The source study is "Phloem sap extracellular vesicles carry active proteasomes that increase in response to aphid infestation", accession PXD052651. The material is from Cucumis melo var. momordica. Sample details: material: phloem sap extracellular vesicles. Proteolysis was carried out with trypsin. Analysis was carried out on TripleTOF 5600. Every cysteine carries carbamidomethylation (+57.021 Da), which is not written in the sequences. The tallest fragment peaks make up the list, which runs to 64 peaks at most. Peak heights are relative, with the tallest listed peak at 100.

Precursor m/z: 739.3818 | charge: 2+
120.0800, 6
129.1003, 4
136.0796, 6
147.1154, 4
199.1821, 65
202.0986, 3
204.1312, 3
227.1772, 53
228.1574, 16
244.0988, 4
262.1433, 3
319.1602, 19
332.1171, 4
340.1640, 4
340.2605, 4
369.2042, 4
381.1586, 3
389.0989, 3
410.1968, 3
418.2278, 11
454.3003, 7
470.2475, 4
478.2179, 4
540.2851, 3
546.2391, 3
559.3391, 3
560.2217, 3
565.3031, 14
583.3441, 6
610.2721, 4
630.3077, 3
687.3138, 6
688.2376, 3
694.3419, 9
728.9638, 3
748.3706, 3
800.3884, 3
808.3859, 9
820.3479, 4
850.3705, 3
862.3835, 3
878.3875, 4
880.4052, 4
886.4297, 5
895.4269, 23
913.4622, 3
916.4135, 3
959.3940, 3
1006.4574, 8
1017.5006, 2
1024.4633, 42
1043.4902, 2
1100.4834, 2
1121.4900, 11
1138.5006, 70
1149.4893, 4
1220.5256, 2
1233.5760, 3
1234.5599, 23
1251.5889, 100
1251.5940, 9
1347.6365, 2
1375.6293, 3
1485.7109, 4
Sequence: LILNESNEFVGDK - high
Mods: none | Backbone bonds with an ion: 11 of 12 | Protein match: Triosephosphate isomerase, cytosolic (E5676_scaffold83G00620, A0A5A7TEK6) | Location: 93-105 | Organism: Cucumis melo | Precursor neutral mass: 1476.749 Da | Order not shown by the fragments: none
Annotated peaks: 1251.59: y11, 1138.50: y10, 199.18: a2, 227.18: b2, 1024.46: y9, 1234.56: y11-17, 895.43: y8, 319.16: y3, 565.30: y5, 1121.49: y10-17, 418.23: y4, 808.39: y7, 694.34: y6, 1006.46: y9-18, 454.30: b4, 120.08: Imm-F, 583.34: b5, 878.39: y8-17, 147.12: y1, 340.26: b3, 913.46: b8, 262.14: y2, 1233.58: y11-18, 1043.49: b9-17, 1347.64: y12-17